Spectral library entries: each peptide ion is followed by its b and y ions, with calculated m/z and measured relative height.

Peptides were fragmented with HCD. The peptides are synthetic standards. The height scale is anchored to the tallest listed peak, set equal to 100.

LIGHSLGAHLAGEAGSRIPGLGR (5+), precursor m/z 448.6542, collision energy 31
175.119 7 y1
227.175 5 b2
232.140 5 y2
250.153 5 y5++
296.168 2 b9+++
345.224 3 y3
402.246 5 y4
428.262 6 y8++
443.748 20 b9++
456.772 35 y9++
492.291 40 y10++
497.611 11 y15+++
499.299 21 y5
500.290 9 b10++
508.288 3 b5
535.809 3 b11++
540.297 9 y17+++
556.812 7 y11++
564.320 6 b12++
577.992 8 y18+++
585.323 65 y12++
607.003 33 y19+++
612.383 10 y6
620.841 100 y13++
628.841 6 b13++
652.689 4 y20+++
671.696 7 y21+++
677.383 45 y14++
678.393 12 b7
745.913 5 y15++
749.430 4 b8
781.432 3 y16++
809.942 5 y17++
910.000 4 y19++

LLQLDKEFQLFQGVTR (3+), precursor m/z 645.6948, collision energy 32
175.119 15 y1
227.175 42 b2
276.167 15 y2
280.661 3 y5++
354.195 6 y6++
355.234 29 b3
375.235 8 y3
410.737 1 y7++
420.745 1 b7++
432.257 88 y4
468.318 4 b4
494.279 2 b8++
558.308 7 b9++
560.315 92 y5
583.345 5 b5
614.850 2 b10++
676.870 14 y11++
707.383 100 y6
711.440 2 b6
734.383 16 y12++
790.925 22 y13++
820.468 57 y7
830.459 1 b14++
840.483 10 b7
854.954 21 y14++
911.497 9 y15++
948.526 19 y8
987.551 8 b8
1095.595 24 y9
1115.609 12 b9
1224.637 15 y10
1228.694 4 b10
1352.732 3 y11
1375.762 1 b11
1467.759 4 y12

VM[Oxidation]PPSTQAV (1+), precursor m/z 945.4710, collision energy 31
247.111 3 b2
317.182 1 y3
344.164 1 b3
418.230 1 y4
441.217 1 b4
505.262 1 y5
602.314 5 y6
629.296 1 b6
699.367 100 y7
757.355 1 b7
828.392 1 b8
846.403 1 y8

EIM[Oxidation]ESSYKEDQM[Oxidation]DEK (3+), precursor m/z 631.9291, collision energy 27
147.113 5 y1
243.134 9 b2
276.155 22 y2
390.169 4 b3
391.182 2 y3
519.724 9 y8++
538.218 4 y4
601.256 13 y9++
644.772 35 y10++
666.276 8 y5
688.288 87 y11++
752.809 100 y12++
781.303 7 y6
826.327 83 y13++
882.869 1 y14++
910.346 10 y7
1038.441 2 y8

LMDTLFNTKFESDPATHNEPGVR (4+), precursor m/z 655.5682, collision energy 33
175.119 7 y1
245.132 12 b2
270.140 2 y7+++
360.159 5 b3
404.707 16 y7++
428.262 25 y4
455.230 14 y8++
461.206 3 b4
490.749 4 y9++
539.275 100 y10++
557.304 6 y5
574.291 1 b5
595.624 2 y16+++
596.789 2 y11++
633.638 3 y17+++
640.305 4 y12++
671.347 21 y6
682.661 9 y18+++
704.826 4 y13++
720.355 5 y19+++
721.359 1 b6
754.038 5 y20+++
778.360 12 y14++
792.380 23 y21+++
808.406 12 y7
836.060 9 y22+++
842.408 7 y15++
892.932 4 y16++
909.454 8 y8
949.953 6 y17++
980.491 3 y9
1023.487 6 y18++
1077.544 9 y10
1279.603 2 y12
1408.645 1 y13
1555.714 1 y14

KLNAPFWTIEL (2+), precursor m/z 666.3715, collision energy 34
132.102 61 y1
242.186 5 b2
261.145 47 y2
262.663 2 b5++
336.197 3 b6++
356.229 10 b3
374.229 13 y3
427.266 46 b4
429.237 15 b7++
475.276 2 y4
479.761 22 b8++
524.319 10 b5
536.303 2 b9++
661.356 2 y5
671.388 46 b6
857.467 56 b7
905.477 2 y7
958.515 100 b8
1071.599 46 b9
1200.641 16 b10

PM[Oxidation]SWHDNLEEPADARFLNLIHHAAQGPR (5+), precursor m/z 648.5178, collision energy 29
175.119 2 y1
245.095 9 b2
272.172 1 y2
328.136 7 b5++
329.193 3 y3
332.127 2 b3
368.696 40 y7++
385.650 17 b6++
437.226 23 y8++
442.671 29 b7++
457.252 3 y4
493.768 2 y9++
499.213 12 b8++
528.289 15 y5
550.310 3 y10++
563.735 14 b9++
567.653 100 y15+++
599.326 29 y6
605.996 2 y16+++
607.331 2 y11++
628.256 14 b10++
629.675 4 y17+++
655.266 3 b5
662.026 40 y18+++
663.873 1 y12++
676.782 1 b11++
705.040 17 y19+++
713.990 3 b18+++
736.385 17 y7
737.407 7 y13++
748.054 24 y20+++
769.814 7 b13++
785.749 8 y21+++
823.763 6 y22+++
835.066 1 b21+++
850.976 1 y15++
862.105 5 y23+++
873.444 8 y8
884.336 2 b7
992.535 3 y18++
997.420 2 b8
1070.481 3 b18++
1121.577 2 y20++
1126.462 2 b9
1127.023 3 b19++
1183.565 2 b20++
1255.505 4 b10

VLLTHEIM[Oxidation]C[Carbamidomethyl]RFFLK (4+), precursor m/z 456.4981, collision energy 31
147.113 73 y1
213.160 36 b2
260.197 17 y2
407.265 2 y3
466.234 100 y10+++
472.909 3 b11+++
499.916 82 y11+++
509.254 6 y7++
537.611 69 y12+++
565.796 24 y8++
575.306 52 y13+++
630.317 64 y9++
698.847 98 y10++
708.860 9 b11++
749.371 87 y11++
805.913 13 y12++
870.465 3 y6
953.512 2 b8
1017.501 4 y7
1130.585 7 y8
1259.628 6 y9

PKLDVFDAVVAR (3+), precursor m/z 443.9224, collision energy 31
173.116 3 y3++
175.119 26 y1
222.650 4 y4++
226.155 14 b2
227.637 3 b4++
246.156 21 y2
339.239 4 b3
345.224 100 y3
408.219 10 b7++
444.293 73 y4
454.266 12 b4
515.330 51 y5
553.334 16 b5
616.854 3 y11++
630.357 62 y6
700.403 5 b6
777.425 5 y7
815.430 11 b7
886.467 17 b8

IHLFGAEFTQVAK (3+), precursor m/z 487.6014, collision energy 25
147.113 14 y1
218.150 20 y2
223.142 1 y4++
251.150 26 b2
273.666 10 y5++
284.666 1 b5++
317.218 21 y3
320.184 6 b6++
347.200 31 y6++
364.234 19 b3
384.706 7 b7++
411.721 2 y7++
445.277 29 y4
458.240 2 b8++
508.764 6 b9++
511.303 9 b4
546.325 98 y5
568.324 46 b5
572.793 2 b10++
605.827 1 y11++
622.327 2 b11++
639.361 87 b6
693.393 100 y6
768.404 71 b7
822.436 18 y7
915.472 10 b8
950.494 1 y9
1016.520 1 b9
1144.579 2 b10

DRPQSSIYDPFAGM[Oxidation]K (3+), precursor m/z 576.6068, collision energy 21
147.113 3 y1
249.127 1 b4++
272.135 5 b2
333.668 70 y6++
336.159 10 b6++
351.170 5 y3
391.181 22 y7++
392.701 14 b7++
422.207 7 y4
472.713 26 y8++
474.233 17 b8++
497.247 6 b4
529.255 6 y9++
531.746 24 b9++
569.275 8 y5
572.771 2 y10++
580.273 5 b10++
584.279 8 b5
653.807 2 b11++
666.328 100 y6
671.311 45 b6
689.325 2 b12++
781.355 47 y7
784.395 91 b7
791.354 7 b14++
944.418 59 y8
947.458 11 b8
1057.502 6 y9
1062.485 23 b9

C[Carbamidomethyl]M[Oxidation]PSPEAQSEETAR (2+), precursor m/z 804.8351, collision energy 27
175.119 2 y1
246.156 1 y2
308.073 61 b2
347.204 1 y3
405.126 1 b3
476.246 2 y4
492.158 15 b4
559.260 14 y10++
602.776 2 y11++
605.289 2 y5
651.302 37 y12++
692.321 6 y6
718.253 1 b6
724.820 4 y13++
789.291 2 b7
820.380 7 y7
891.417 7 y8
917.349 1 b8
1004.381 1 b9
1020.459 2 y9
1117.512 44 y10
1204.544 6 y11
1301.597 100 y12

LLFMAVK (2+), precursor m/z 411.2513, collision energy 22
147.113 4 y1
227.175 92 b2
246.181 2 y2
298.167 2 y5++
317.218 4 y3
354.709 1 y6++
374.244 1 b3
448.259 7 y4
576.321 1 b5
595.327 100 y5
708.411 24 y6